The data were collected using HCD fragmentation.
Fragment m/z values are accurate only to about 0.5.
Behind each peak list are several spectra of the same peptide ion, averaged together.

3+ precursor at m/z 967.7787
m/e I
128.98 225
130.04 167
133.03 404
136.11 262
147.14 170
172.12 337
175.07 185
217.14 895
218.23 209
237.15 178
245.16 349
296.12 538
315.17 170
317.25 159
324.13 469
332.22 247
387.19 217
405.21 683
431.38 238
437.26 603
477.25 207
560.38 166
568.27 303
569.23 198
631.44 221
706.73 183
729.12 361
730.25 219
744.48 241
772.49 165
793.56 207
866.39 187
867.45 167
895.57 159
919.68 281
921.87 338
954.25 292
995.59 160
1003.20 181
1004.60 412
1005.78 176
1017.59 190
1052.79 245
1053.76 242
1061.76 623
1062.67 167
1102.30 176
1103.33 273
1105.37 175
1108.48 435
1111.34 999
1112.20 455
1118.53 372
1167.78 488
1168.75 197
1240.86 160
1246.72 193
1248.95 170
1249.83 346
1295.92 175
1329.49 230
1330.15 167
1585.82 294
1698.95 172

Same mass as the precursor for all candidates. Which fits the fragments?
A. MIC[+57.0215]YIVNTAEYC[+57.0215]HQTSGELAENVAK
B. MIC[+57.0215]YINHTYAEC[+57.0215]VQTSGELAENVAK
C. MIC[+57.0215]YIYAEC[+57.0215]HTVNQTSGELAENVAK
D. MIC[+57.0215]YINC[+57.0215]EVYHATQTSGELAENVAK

MIC[+57.0215]YIVNTAEYC[+57.0215]HQTSGELAENVAK, option A.

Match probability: 0.99
Peak labels: Y immonium = 136.11; y_1 = 147.14; a_2 = 217.14; b_2 = 245.16; y_3 = 317.25; b_3-H2O = 387.19; b_3 = 405.21; y_4 = 431.38; y_8++ = 437.26; y_5 = 560.38; b_4 = 568.27; y_6 = 631.44; y_7 = 744.48; y_14++ = 772.49; a_7 = 866.39; y_17++ = 954.25; b_8 = 995.59; y_18++ = 1004.60; y_10 = 1017.59; y_19++ = 1061.76; y_20++ = 1111.34; y_11 = 1118.53; y_21++ = 1167.78; y_12 = 1246.72; y_22++ = 1248.95; y_23++ = 1329.49